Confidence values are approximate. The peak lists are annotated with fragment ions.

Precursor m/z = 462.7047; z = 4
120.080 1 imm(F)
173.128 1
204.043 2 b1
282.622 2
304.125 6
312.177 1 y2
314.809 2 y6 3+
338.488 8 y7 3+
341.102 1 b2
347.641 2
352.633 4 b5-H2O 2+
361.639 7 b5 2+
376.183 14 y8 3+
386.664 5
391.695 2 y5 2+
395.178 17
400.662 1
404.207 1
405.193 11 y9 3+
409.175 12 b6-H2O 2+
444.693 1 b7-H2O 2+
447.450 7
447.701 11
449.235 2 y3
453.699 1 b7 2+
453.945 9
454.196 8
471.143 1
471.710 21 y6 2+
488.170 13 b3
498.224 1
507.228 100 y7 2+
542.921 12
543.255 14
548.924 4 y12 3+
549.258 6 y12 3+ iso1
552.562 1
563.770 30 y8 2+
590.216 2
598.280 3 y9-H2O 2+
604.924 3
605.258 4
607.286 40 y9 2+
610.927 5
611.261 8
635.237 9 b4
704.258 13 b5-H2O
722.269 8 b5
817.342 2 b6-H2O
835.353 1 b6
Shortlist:
* (+43.01)-C(+57.02)HFFSLAC(+57.02)WFHHR (probable)
Mods: carbamylation on the N-terminus, carbamidomethylation on C1 and carbamidomethylation on C8
Formula: C85H110N26O18S2
Matched intensity: 73%
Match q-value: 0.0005
Protein match: Napsin-A (Napsa, O09043)
Position in protein: 104-116
Organism: Mus musculus
Order not shown by the fragments: W9-F10, H12-R13

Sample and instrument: Source organism: Mus musculus. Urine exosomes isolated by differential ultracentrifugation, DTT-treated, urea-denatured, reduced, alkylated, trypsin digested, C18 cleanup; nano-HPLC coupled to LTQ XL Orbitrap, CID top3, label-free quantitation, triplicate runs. Sample details: genotype: humanized sickle cell disease (Townes); material: urinary exosomes. The proteins were cleaved with trypsin. Fragmentation: CID.